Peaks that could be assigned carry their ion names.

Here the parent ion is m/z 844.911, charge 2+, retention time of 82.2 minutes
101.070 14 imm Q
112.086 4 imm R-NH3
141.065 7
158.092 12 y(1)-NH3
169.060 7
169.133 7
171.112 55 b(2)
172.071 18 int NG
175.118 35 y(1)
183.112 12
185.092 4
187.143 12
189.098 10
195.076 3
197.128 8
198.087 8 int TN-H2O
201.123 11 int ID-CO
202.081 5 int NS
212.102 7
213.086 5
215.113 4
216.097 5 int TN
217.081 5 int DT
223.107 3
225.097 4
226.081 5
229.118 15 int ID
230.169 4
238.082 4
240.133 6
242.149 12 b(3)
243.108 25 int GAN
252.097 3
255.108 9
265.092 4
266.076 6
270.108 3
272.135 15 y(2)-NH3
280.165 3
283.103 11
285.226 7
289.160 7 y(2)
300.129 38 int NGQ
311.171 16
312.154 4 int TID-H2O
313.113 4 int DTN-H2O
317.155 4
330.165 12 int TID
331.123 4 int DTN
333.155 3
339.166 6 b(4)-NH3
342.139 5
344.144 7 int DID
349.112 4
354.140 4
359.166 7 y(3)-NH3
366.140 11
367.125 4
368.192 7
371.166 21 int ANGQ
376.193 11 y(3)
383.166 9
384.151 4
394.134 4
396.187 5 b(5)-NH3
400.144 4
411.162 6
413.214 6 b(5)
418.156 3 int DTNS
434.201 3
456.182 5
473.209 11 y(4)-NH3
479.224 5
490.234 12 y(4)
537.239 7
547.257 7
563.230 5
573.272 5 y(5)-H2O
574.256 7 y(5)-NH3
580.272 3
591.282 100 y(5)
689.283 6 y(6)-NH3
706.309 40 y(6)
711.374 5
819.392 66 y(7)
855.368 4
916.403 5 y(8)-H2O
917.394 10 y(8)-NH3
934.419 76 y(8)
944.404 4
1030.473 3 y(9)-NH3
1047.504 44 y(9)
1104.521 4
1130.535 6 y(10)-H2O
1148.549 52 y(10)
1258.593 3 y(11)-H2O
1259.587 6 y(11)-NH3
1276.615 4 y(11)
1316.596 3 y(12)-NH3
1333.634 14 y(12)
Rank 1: IGANGQTIDIDTNSNR
Match confidence: confident
Cleavages seen: 14 of 15; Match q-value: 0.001; Species: Mytilus galloprovincialis; Order not fixed by the main ion series: I1-G2

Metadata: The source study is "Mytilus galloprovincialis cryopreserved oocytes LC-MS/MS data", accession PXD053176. In terms of species, the sample is from Mytilus galloprovincialis. Sample details: material: oocytes; multiplexed conditions: seawater control, DMSO 1.5 M, ethylene glycol 1.5 M, each cryoprotectant with flash freezing or monitored slow freezing; fraction: 1. The digestion used trypsin. Instrument for these spectra: LTQ Orbitrap Elite.